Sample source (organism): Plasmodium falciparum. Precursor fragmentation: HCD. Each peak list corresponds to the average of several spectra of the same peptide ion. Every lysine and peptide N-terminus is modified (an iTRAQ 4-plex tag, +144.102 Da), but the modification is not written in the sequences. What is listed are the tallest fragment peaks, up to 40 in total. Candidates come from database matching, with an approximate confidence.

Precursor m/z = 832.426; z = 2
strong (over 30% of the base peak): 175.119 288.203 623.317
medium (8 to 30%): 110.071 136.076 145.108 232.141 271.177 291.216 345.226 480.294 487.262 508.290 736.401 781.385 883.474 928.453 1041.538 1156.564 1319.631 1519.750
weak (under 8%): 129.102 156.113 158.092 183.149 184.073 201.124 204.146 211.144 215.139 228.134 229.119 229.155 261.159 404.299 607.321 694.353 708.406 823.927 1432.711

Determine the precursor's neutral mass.
Using (m/z − 1.00728) × 2, the mass is 1662.837 Da.

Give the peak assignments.
imm Y at 136.08 | cleaved tag at 145.11 | y1-NH3 at 158.09 | y1 at 175.12 | int(DI-CO) at 201.12 | a1 at 204.15 | int(DI) at 229.12 | b1 at 232.14 | int(IF) at 261.16 | y2-NH3 at 271.18 | y2 at 288.20 | b2 at 345.23 | a3 at 480.29 | b3 at 508.29 | y5 at 607.32 | b4 at 623.32 | y6 at 694.35 | a5 at 708.41 | b5 at 736.40 | y7 at 781.39 | b6 at 883.47 | y8 at 928.45 | y9 at 1041.54 | y10 at 1156.56 | y11 at 1319.63 | y12 at 1432.71

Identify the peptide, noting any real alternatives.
{"SLYDIFSSFGDIR": "firm, 99%"}